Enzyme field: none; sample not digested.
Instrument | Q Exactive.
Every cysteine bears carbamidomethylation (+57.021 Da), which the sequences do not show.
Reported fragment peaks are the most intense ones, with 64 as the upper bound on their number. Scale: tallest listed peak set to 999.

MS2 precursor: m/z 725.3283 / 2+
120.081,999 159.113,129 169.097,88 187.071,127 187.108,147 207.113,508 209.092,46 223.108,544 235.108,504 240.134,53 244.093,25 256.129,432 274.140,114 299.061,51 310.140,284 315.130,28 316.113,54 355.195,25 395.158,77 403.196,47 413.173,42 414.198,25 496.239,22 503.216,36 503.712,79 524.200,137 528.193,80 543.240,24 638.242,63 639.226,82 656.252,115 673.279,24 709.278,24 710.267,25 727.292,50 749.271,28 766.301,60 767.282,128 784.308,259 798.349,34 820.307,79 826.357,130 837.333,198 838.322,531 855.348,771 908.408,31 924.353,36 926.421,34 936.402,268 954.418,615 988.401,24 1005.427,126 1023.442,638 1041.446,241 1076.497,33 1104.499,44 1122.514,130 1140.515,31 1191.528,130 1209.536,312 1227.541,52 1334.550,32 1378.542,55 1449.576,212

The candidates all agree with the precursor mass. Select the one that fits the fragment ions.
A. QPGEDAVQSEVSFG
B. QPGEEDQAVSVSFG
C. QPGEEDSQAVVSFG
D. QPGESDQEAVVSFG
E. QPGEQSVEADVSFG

Candidate B.

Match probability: 99%
Identified fragments: 223.108 -> y2; 310.140 -> y3; 496.239 -> y5; 656.252 -> b6; 784.308 -> b7; 855.348 -> b8; 954.418 -> b9; 1041.446 -> b10; 1140.515 -> b11; 1227.541 -> b12; 209.092 -> b2-NH3; 395.158 -> b4-NH3; 524.200 -> b5-NH3; 638.242 -> b6-H2O; 639.226 -> b6-NH3; 766.301 -> b7-H2O; 767.282 -> b7-NH3; 837.333 -> b8-H2O; 838.322 -> b8-NH3; 936.402 -> b9-H2O; 1023.442 -> b10-H2O; 1122.514 -> b11-H2O; 1209.536 -> b12-H2O; 926.421 -> a9; 159.113 -> int(VS-CO); 169.097 -> int(VS-H2O); 187.071 -> int(GE); 187.108 -> int(VS); 207.113 -> int(SF-CO); 235.108 -> int(SF); 244.093 -> int(DQ); 256.129 -> int(SVS-H2O); 274.140 -> int(SVS); 315.130 -> int(DQA); 316.113 -> int(GEE); 414.198 -> int(DQAV); 528.193 -> int(PGEED); 120.081 -> imm F